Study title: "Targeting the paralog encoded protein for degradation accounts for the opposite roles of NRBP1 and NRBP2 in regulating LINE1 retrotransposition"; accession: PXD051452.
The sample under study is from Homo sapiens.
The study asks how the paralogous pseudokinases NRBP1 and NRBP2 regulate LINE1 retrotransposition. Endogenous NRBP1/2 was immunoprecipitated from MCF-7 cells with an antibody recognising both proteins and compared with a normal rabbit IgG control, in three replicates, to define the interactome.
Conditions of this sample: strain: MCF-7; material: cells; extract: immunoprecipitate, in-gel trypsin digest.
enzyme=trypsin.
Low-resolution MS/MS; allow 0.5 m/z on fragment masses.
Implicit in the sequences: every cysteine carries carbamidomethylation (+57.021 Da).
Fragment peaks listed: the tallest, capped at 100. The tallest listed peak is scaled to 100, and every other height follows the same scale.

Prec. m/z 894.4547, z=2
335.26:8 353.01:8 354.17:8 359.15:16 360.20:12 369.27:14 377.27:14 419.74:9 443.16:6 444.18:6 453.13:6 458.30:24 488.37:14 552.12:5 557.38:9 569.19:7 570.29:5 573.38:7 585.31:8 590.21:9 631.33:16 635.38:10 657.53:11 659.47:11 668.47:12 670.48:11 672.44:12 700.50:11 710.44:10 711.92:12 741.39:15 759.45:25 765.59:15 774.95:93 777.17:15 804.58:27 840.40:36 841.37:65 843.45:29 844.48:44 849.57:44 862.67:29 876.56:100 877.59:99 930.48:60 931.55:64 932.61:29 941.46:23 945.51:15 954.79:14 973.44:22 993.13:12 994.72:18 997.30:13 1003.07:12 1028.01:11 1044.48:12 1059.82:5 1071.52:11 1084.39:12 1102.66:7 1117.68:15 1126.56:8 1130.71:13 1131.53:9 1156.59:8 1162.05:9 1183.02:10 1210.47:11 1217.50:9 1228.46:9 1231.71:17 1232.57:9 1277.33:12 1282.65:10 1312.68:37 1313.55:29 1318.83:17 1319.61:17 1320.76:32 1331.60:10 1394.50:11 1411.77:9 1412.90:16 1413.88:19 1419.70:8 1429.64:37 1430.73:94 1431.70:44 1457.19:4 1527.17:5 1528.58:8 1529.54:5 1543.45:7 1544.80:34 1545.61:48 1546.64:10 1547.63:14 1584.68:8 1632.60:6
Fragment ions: 353.01 is b(3)-H2O | 354.17 is b(3)-NH3 | 359.15 is y(3) | 453.13 is b(4)-NH3 | 458.30 is y(4) | 557.38 is y(5) or b(5) | 672.44 is b(6) | 741.39 is b(7)-H2O | 759.45 is b(7) | 840.40 is b(8)-H2O | 841.37 is b(8)-NH3 | 843.45 is y(8) | 930.48 is y(9) | 945.51 is b(9) | 1102.66 is a(11) | 1130.71 is b(11) | 1131.53 is b(11) 13C | 1231.71 is y(12) or b(12) | 1312.68 is b(13)-H2O | 1313.55 is b(13)-H2O 13C | 1318.83 is y(13) | 1411.77 is b(14)-H2O | 1429.64 is b(14) | 1544.80 is b(15) | 1545.61 is y(15) | 1546.64 is y(15) 13C | 1632.60 is y(16)
Candidates:
#1 (+42.01)-LSQVSDSVSGQTVVDPK 0.80
Precursor neutral mass: 1786.895 Da